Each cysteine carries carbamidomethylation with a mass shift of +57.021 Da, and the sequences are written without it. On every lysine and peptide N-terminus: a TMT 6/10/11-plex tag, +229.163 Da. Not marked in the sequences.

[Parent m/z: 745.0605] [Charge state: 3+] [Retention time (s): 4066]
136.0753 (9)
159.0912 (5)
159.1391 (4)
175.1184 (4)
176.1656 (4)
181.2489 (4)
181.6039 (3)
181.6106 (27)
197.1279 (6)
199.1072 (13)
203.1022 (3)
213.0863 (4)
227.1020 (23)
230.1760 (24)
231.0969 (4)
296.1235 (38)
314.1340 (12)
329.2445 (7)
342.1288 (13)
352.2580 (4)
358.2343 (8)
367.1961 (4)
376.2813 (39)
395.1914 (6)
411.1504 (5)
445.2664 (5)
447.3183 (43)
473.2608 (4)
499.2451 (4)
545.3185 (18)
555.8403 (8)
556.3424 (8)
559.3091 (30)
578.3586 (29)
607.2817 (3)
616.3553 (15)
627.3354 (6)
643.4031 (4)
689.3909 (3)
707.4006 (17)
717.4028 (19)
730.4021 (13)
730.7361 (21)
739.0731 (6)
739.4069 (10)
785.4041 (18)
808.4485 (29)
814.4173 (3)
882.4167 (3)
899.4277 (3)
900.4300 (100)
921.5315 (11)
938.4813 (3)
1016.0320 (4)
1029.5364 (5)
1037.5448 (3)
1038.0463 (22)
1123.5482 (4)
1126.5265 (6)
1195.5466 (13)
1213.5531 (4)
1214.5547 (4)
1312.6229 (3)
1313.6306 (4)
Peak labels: 199.1072: internal PE-CO, 203.1022: internal TE-CO, 213.0863: internal DP, 227.1020: internal PE, 231.0969: internal TE, 296.1235: internal PES-H2O, 314.1340: internal PES, 342.1288: internal PED, 358.2343: b1, 376.2813: y1, 445.2664: b2, 447.3183: y2, 545.3185: y8-H2O²⁺, 559.3091: b3, 578.3586: y3, 627.3354: internal PESVLT, 689.3909: y4-H2O, 707.4006: y4, 785.4041: b5, 808.4485: y5, 882.4167: b6-H2O, 900.4300: b6, 921.5315: y6, 938.4813: y15²⁺, 1126.5265: b8, 1195.5466: b9-H2O, 1213.5531: b9, 1214.5547: b9 iso1, 1312.6229: b10, 1313.6306: b10 iso1
Likeliest peptide: QSNPEDPESVLTEMAK (prob. 99%)
PTMs: only the fixed ones; Theoretical neutral mass: 2232.1350 Da; Matched intensity: 65%; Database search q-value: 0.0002; Protein match: Oxidoreductase UcpA (ucpA, Q8XBJ4); Protein's organism: Escherichia coli; Neutral mass: 2232.160 Da; Order taken from the database: P4-E5, P7-E8

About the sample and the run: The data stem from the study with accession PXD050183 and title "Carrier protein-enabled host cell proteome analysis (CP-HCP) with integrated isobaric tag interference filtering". Sample species: Escherichia coli. The study tests how a high-abundance recombinant protein (BSA) interferes with quantification of E. coli host cell proteins in TMT-multiplexed carrier-proteome experiments. It compares MS2 and MS3 (SPS with real-time search) acquisition methods and introduces an interference detection channel to flag co-isolation and co-fragmentation. Recorded for this sample: strain: DH5-alpha; material: cell lysate digest; medium: LB broth. The proteins were cleaved with trypsin. Spectra were acquired by HCD fragmentation; the instrument was Orbitrap Fusion.